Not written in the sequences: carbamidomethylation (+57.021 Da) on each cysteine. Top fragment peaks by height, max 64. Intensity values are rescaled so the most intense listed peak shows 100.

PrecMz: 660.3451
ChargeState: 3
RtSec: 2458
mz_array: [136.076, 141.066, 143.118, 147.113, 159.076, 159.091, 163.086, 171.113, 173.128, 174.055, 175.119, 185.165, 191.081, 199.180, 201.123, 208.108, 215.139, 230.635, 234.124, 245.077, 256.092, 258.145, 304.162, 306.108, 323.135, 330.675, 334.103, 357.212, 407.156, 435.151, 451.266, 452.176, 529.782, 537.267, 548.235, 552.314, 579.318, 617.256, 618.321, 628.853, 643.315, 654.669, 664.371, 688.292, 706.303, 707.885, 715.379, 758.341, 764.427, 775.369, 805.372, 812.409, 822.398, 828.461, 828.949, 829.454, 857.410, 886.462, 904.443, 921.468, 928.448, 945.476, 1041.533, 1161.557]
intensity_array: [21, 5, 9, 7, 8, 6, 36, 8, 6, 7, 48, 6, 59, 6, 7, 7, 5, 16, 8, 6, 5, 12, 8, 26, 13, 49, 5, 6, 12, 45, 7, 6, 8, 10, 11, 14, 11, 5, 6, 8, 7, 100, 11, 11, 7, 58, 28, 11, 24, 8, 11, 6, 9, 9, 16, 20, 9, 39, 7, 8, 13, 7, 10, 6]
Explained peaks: none made
ID: unassigned

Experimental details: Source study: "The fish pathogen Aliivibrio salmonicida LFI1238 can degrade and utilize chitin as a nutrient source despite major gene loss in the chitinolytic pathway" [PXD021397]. The sample originates from Aliivibrio salmonicida LFI1238. The study tests whether the fish pathogen Aliivibrio salmonicida LFI1238 can degrade and use chitin despite gene decay in its chitinolytic pathway. Proteomics was done on cultures grown on beta-chitin as the sole carbon source, split into supernatant, cell pellet and substrate-bound fractions, to detect the chitinase and lytic polysaccharide monooxygenases. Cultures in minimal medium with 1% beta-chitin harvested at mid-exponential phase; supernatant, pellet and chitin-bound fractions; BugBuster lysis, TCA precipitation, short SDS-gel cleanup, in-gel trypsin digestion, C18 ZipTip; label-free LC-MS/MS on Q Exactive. Sample details: strain: LFI1238; medium: minimal medium with 1% beta-chitin as sole carbon source; time: mid-exponential phase. Cleavage enzyme: trypsin. Acquisition details: instrument Q Exactive, fragmentation HCD.